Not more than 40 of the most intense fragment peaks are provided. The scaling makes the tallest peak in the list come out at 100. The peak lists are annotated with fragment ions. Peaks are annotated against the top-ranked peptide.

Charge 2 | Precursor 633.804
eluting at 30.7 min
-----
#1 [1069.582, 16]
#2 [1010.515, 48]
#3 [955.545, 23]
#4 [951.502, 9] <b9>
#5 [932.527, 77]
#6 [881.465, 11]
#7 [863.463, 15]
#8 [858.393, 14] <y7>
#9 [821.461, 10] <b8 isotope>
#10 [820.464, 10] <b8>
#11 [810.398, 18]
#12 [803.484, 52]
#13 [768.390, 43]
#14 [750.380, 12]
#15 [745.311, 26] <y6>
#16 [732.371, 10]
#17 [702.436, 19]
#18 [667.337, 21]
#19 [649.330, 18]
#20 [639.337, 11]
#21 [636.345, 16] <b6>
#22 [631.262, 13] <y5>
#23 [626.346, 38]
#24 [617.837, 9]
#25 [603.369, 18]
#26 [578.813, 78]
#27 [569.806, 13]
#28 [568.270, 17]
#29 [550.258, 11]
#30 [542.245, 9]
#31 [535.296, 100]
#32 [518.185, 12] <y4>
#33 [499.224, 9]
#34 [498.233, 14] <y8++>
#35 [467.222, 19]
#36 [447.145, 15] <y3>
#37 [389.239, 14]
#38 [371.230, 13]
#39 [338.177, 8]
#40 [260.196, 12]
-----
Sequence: LASHLNLAMC(cam)H 0.99
Intensity explained: 15%
Bond coverage: 7 of 10
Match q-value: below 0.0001
Source protein: Peptidyl-prolyl cis-trans isomerase FKBP4 (FKBP4, Q02790)
Residues: 319-329
Order not fixed by the main ion series: L1-S3, C10-H11

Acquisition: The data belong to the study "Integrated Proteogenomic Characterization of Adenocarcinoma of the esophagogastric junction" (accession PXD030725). The origin of the sample is Homo sapiens. Conditions of this sample: material: esophagogastric junction tissue. The protease here was trypsin. Recorded on autoflex.